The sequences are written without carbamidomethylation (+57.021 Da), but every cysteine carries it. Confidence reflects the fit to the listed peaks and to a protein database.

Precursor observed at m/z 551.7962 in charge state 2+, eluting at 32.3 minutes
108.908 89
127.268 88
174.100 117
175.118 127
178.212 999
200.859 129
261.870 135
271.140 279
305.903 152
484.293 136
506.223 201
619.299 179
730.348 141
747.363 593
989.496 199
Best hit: IK(+114.04)QIESDR (confidence 0.99)
Chemical formula: C45H79N15O17 | Calculated mass: 1101.5778 Da | Precursor mass error: +0.0 ppm | Bonds covered: 5 of 7 | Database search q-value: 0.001 | Protein: Borealin (CDCA8, Q53HL2) | Position in protein: 36-43 | Residues whose order the peaks leave open: E5-D7
Annotation: y1 (175.118), b3 (484.293), y4 (506.223), y5 (619.299), y6-NH3 (730.348), y6 (747.363), y7 (989.496)

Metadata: The sample was sourced from Homo sapiens. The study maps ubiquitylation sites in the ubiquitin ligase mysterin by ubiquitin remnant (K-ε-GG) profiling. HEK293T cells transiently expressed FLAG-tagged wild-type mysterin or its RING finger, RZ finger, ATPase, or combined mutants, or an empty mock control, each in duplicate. Sample details: strain: HEK293T; material: cells; genotype: mysterin RING finger and RZ finger mutant (H4014N/H4509A) overexpression; extract: K-ε-GG ubiquitin remnant peptide enrichment. Digestion of the proteins employed trypsin. Setup: Orbitrap Fusion Lumos, HCD.